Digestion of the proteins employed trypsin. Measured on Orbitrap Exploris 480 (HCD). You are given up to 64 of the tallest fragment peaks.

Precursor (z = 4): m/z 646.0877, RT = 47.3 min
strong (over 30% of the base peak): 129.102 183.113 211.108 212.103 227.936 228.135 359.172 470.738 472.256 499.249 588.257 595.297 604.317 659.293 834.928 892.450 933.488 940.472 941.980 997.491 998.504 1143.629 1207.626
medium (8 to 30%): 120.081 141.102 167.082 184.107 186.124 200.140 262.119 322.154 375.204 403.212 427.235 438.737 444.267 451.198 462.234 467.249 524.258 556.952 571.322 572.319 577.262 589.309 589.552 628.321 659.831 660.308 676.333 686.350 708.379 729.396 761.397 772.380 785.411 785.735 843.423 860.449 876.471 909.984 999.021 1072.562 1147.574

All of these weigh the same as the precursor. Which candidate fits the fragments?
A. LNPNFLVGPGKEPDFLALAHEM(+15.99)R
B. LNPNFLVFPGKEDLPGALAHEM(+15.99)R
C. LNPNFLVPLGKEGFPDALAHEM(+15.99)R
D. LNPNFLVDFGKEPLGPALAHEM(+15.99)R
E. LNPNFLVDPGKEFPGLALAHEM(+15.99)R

D
b and y ions that find a matching peak: 13 for A, 15 for B, 13 for C, 22 for D and 15 for E.

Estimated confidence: almost certain, 99%
Fragment ions: 322.154 is y(2) +M(+15.99)R, 451.198 is y(3) +E, 588.257 is y(4) +H, 659.293 is y(5) +A, 772.380 is y(6) +L, 843.423 is y(7) +A, 940.472 is y(8) +P, 470.738 is y(8)++, 997.491 is y(9) +G, 499.249 is y(9)++, 1207.626 is y(11) +PL, 604.317 is y(11)++, 403.212 is y(11)+++, 761.397 is y(14)++ +GKE, 834.928 is y(15)++ +F, 556.952 is y(15)+++, 892.450 is y(16)++ +D, 595.297 is y(16)+++, 941.980 is y(17)++ +V, 628.321 is y(17)+++, 785.411 is y(21)+++, 589.309 is y(21)++++, 228.135 is b(2) +LN, 524.258 is y(4)-CH4SO, 708.379 is y(6)-CH4SO, 876.471 is y(8)-CH4SO, 438.737 is y(8)-CH4SO++, 933.488 is y(9)-CH4SO, 467.249 is y(9)-CH4SO++, 1143.629 is y(11)-CH4SO, 572.319 is y(11)-CH4SO++, 659.831 is y(12)-H2O++, 729.396 is y(14)-CH4SO++, 860.449 is y(16)-CH4SO++, 909.984 is y(17)-CH4SO++, 211.108 is b(2)-NH3, 200.140 is a(2), 184.107 is NP-CO internal, 186.124 is GK internal, 212.103 is NP internal, 262.119 is NF internal, 359.172 is PNF internal, 375.204 is NFL internal, 462.234 is FGKE internal, 472.256 is PNFL internal, 571.322 is PNFLV internal, 686.350 is PNFLVD internal, 120.081 is F immonium